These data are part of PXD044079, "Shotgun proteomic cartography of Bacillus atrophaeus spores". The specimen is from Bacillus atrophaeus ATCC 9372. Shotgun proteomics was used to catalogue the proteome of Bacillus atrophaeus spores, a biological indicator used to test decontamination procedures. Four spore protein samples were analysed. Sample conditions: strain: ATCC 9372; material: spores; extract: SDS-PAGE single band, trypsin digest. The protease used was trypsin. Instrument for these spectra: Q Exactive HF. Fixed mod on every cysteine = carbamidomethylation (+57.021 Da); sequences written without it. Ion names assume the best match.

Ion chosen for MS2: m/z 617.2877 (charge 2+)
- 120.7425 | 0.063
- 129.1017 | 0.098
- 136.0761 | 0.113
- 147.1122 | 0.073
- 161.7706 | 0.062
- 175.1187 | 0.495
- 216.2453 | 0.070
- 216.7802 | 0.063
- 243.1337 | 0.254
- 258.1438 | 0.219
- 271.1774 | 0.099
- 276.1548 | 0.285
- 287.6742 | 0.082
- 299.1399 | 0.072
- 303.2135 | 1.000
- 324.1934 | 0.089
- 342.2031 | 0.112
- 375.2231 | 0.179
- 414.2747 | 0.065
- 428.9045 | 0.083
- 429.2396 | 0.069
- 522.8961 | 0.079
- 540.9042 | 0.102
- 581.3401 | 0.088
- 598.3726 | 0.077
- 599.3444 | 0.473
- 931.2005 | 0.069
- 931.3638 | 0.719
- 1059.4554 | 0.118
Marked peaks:
175.1187	y1
303.2135	y2
287.6742	y4 2+
931.3638	b7
1059.4554	b8
299.1399	a2
136.0761	imm. Y
Proposed sequence: YYSMDRDKR
Estimated probability: 0.90
Also possible: none found
Mods: none | Formula: C52H80N16O17S | Intensity explained: 48% | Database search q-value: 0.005 | Taxon: Bacillus atrophaeus | Precursor neutral mass: 1232.561 Da | Order taken from the database: Y1-D5, R6-D7